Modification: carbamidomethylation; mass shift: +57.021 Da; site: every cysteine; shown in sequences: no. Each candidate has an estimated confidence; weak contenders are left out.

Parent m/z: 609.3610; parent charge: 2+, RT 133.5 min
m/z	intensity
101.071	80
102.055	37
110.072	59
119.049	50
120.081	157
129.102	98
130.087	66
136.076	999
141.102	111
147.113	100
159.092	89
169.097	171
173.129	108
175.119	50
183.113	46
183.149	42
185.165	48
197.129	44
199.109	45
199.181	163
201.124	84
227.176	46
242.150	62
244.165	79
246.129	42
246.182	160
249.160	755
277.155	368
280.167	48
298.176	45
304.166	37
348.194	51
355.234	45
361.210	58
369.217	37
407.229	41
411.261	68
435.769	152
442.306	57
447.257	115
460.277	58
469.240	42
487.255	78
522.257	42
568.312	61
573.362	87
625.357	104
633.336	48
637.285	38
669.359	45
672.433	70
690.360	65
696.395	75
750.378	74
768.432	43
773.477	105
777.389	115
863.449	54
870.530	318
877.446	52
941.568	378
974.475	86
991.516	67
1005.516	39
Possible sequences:
#1 YIAPTVLVDVK, 75%
#2 YIAPTVIVDVK, 25%
The I/L forms fit the peaks equally well.
Peak labels, assuming the first: y1 = 147.11, y2 = 246.18, y3 = 361.21, y4 = 460.28, y5 = 573.36, y6 = 672.43, y7 = 773.48, y8 = 870.53, y8(2+) = 435.77, y9 = 941.57, b2 = 277.16, b3 = 348.19, y1-H2O = 129.10, y1-NH3 = 130.09, a2 = 249.16, internal AP-CO = 141.10, internal AP = 169.10, internal TV-CO = 173.13, internal TV-H2O = 183.11, internal PT = 199.11, internal TV = 201.12, internal PTV-H2O = 280.17, internal PTV = 298.18, internal APTV = 369.22, internal PTVL = 411.26, internal PTVLVD = 625.36, immonium Y = 136.08
Another precursor seems to contribute: IIQLLDDYPK (2+), giving b2 = 227.18, y2 = 244.17, b3 = 355.23, y3 = 407.23, y4 = 522.26, y5 = 637.29, y7 = 863.45, y8 = 991.52

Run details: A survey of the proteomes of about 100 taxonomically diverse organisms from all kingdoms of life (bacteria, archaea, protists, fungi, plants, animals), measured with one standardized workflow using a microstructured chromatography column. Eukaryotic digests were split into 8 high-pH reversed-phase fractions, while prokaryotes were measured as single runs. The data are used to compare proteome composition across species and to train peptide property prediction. enzyme=trypsin. Spectra from Q Exactive, fragmentation method HCD.